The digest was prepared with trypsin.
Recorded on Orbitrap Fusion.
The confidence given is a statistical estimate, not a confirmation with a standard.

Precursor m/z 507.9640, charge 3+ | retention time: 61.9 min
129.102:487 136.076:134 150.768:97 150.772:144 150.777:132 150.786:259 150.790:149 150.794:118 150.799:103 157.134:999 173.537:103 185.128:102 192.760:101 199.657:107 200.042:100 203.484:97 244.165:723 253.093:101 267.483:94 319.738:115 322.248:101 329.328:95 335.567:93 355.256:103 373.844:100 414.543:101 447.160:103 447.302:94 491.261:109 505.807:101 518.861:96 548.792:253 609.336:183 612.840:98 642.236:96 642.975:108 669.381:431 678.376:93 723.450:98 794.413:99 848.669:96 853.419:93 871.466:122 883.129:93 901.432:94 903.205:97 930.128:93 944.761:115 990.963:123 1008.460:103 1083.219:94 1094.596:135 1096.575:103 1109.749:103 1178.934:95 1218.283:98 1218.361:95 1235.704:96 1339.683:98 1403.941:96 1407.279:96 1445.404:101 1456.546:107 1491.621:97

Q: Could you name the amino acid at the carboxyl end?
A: K, that is, lysine.

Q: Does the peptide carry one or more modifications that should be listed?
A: No, none.

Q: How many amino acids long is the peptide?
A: Its length is 13 residues.

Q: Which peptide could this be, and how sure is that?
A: AIIKPQYVDHIPK 99%

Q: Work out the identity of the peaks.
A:
- y2, 244.17
- y5, 609.34
- y7, 871.47
- y9, 1096.58
- y9^2, 548.79
- y10^2, 612.84
- y11^2, 669.38
- b2, 185.13
- y1-H2O, 129.10
- y8-H2O^2, 491.26
- a2, 157.13
- Y immonium, 136.08

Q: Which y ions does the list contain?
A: y2, y5, y7, y9, y10 and y11.